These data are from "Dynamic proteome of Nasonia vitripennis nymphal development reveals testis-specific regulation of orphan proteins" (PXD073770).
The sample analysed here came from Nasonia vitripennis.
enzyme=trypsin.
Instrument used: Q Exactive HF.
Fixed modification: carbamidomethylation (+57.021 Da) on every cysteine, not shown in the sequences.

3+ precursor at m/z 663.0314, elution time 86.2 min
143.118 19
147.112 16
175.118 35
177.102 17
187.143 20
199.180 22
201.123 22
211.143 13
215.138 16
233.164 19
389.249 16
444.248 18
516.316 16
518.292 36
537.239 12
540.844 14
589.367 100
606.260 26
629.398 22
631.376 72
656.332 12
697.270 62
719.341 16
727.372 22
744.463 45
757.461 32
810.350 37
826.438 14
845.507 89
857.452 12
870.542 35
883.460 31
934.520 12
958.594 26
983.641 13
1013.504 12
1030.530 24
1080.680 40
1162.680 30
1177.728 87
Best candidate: GHIDNCIPPLIQLVLER (almost certain)
Elemental formula: C88H147N25O25S
Explained intensity: 46%
Bond coverage: 10 of 16
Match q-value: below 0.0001
Measured neutral mass: 1986.072 Da
Order taken from the database: G1-N5, V14-E16
Fragment annotation: 175.118 (y1) | 211.143 (internal IP) | 516.316 (y4) | 537.239 (b5) | 540.844 (y9++) | 589.367 (y10++) | 629.398 (y5) | 697.270 (b6) | 727.372 (b13-H2O++) | 757.461 (y6) | 810.350 (b7) | 870.542 (y7) | 983.641 (y8) | 1080.680 (y9) | 1177.728 (y10)